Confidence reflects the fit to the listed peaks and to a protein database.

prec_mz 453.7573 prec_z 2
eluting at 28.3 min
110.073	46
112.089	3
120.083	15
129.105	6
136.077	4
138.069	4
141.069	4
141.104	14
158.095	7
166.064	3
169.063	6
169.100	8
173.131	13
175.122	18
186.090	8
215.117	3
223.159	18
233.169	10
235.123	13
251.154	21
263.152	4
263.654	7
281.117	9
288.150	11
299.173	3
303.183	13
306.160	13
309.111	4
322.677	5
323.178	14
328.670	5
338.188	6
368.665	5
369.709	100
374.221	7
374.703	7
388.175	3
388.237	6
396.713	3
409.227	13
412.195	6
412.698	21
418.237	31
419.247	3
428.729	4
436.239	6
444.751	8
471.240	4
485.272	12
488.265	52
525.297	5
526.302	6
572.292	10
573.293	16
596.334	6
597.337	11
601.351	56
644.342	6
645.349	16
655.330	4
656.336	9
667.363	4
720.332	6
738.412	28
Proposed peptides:
1. APHLNAAGR | 0.99
Modifications: none | Formula: C38H63N15O11 | Source protein: Single-stranded-DNA-specific exonuclease RecJ (recJ, A0A291KE20) | Protein positions: 283-291
Peak annotations:
y1 +R	175.122
y3 +AG	303.183
y4 +A	374.221
y5 +N	488.265
y6 +L	601.351
y7 +H	738.412
y7++	369.709
y8++ +P	418.237
b2 +AP	169.100
b3 +H	306.160
b4 +L	419.247
b7++ +NAA	338.188
y1-NH3	158.095
y2-NH3	215.117
y5-NH3	471.240
b3-H2O	288.150
a2	141.104
p-H2O++	444.751
int NA	186.090
int HL-CO	223.159
int PH	235.123
int HL	251.154
int LNA	299.173
int HLNA	436.239
Imm-H	110.073
Imm-R-NH3	112.089

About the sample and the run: The sample: material: bacterial cells; medium: meat simulation medium; time: exponential growth phase. The peptides come from proteins digested with trypsin. Acquired on Q Exactive HF-X with HCD.